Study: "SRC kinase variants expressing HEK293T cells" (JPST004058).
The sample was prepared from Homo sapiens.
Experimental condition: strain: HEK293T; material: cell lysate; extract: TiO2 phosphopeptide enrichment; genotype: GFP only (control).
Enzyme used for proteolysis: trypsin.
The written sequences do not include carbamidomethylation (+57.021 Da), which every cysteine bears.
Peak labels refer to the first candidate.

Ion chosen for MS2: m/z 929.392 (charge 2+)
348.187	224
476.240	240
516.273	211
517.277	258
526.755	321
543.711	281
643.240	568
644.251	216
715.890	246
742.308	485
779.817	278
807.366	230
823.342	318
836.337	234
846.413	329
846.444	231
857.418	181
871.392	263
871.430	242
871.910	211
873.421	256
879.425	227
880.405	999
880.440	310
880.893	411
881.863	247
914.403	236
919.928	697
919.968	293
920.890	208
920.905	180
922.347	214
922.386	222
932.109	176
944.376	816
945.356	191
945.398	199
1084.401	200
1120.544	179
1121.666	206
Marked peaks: y4 348.187 | y5 476.240 | y6 643.240 | y7 742.308 | y9 944.376 | y14^2 779.817 | b8 914.403 | parent-H3PO4^2 880.405 | parent-NH3^2 920.890
Shortlist:
#1 AVEQEDELSDVS(+79.97)QGGSK 65%
#2 AVEQEDELSDVSQGGS(+79.97)K 20%
Measured neutral mass: 1856.769 Da